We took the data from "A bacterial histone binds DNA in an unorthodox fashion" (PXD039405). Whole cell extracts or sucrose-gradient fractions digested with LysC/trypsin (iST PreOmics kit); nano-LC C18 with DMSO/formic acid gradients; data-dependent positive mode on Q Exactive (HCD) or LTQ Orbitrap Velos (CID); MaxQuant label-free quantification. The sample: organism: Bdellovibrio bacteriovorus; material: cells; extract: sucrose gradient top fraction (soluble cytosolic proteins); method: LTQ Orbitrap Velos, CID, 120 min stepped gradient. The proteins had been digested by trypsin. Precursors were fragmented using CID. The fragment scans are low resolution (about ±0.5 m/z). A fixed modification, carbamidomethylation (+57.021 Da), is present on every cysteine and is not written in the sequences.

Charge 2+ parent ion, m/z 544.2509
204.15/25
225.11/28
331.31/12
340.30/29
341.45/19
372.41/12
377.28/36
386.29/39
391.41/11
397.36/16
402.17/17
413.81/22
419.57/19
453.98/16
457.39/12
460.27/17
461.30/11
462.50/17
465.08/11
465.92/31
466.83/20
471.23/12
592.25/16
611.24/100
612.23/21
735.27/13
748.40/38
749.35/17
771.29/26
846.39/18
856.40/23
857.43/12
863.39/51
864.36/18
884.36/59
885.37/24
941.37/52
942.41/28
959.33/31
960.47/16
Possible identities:
#1 SHDRDCLGK (prob. 99%)
Modified residues: only the fixed ones | Formula: C42H70N16O16S | Share of listed intensity explained: 61% | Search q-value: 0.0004 | Protein: Putative transcriptional regulator (Bd3060, Q6MIT8) | Species: Bdellovibrio bacteriovorus | Measured neutral mass: 1086.487 Da
Peaks accounted for: 204.15 = y2, 225.11 = b2, 386.29 = b6++, 460.27 = y4-NH3, 471.23 = b8++, 592.25 = y5, 611.24 = b5, 612.23 = b5 13C, 748.40 = y6, 749.35 = y6 13C, 771.29 = b6, 846.39 = y7-NH3, 856.40 = a7, 863.39 = y7, 864.36 = y7 13C, 884.36 = b7, 885.37 = b7 13C, 941.37 = b8, 942.41 = b8 13C